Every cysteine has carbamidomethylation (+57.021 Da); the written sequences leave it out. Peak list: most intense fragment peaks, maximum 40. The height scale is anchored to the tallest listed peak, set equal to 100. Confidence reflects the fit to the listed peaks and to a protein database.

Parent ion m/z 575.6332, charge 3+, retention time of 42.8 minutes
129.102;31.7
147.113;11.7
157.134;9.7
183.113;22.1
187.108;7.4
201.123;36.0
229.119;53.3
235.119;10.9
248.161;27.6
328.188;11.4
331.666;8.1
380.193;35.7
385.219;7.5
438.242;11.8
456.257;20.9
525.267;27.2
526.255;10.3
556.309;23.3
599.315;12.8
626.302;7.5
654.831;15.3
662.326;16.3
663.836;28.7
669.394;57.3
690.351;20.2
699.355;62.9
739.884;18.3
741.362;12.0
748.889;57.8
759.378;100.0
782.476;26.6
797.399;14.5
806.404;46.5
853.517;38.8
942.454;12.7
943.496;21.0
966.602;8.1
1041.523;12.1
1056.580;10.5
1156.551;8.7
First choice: LDVAEELDRLDAHTK (99%)
Error: +2.1 ppm
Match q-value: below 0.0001
Organism: Photorhabdus laumondii
Precursor neutral mass: 1723.878 Da
Residues whose order the peaks leave open: E6-R9, L10-D11
Peak labels: 699.355 is y12^2 | 748.889 is y13^2 | 229.119 is b2 | 806.404 is y14^2 | 201.123 is a2 | 129.102 is y1-H2O | 663.836 is y11^2 | 248.161 is y2 | 456.257 is y4 | 690.351 is y12-H2O^2 | 739.884 is y13-H2O^2 | 662.326 is b12-NH3^2 | 654.831 is y11-H2O^2 | 797.399 is y14-H2O^2 | 599.315 is y10^2 | 1041.523 is b9 | 438.242 is y4-H2O | 147.113 is y1 | 328.188 is b3 | 385.219 is y3
Likely also present: KAGADLIIAIPHSGFSK (3+, m/z 575.66): 525.267 is y5 | 556.309 is b6 | 669.394 is b7 | 759.378 is y7 | 782.476 is b8 | 853.517 is b9 | 943.496 is y9 | 966.602 is b10 | 1056.580 is y10

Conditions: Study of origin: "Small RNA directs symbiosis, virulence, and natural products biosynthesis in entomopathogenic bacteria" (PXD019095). The analysed material came from Photorhabdus laumondii. Protease for the digest: trypsin. Instrument used: Q Exactive.